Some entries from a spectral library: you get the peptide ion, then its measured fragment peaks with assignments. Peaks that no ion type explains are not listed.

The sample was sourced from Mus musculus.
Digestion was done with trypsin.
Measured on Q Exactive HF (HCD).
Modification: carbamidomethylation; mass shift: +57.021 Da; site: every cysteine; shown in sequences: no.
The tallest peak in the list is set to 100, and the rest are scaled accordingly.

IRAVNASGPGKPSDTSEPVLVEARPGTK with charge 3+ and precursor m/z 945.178
253.164 ... 5% "b2-NH3"
283.175 ... 14% "PGK internal"
300.118 ... 8% "PSD internal"
401.164 ... 6% "PSDT internal"
402.234 ... 9% "y4"
517.294 ... 6% "b11-H2O++"
526.301 ... 6% "b11++"
583.846 ... 21% "y11++"
617.239 ... 11% "PSDTSE internal"
625.376 ... 14% "b6"
629.375 ... 24% "y6"
675.856 ... 20% "b14++"
712.406 ... 20% "b7"
742.407 ... 6% "y14++"
758.414 ... 22% "y7"
761.387 ... 6% "b16-NH3++"
769.431 ... 40% "b8"
825.911 ... 7% "b17-NH3++"
834.420 ... 31% "b17++"
834.912 ... 23% "y16-NH3++"
857.478 ... 25% "y8"
891.959 ... 15% "y17++"
923.496 ... 20% "b10"
939.498 ... 11% "precursor-NH3+++"
970.566 ... 23% "y9"
1051.595 ... 29% "b11"
1069.629 ... 8% "y10"
1166.688 ... 100% "y11"
1216.635 ... 7% "b24++"
1295.727 ... 14% "y12"
1382.744 ... 16% "y13"
1483.795 ... 20% "y14"
1667.830 ... 17% "b17"
1782.918 ... 38% "y17"
P(correct): 99%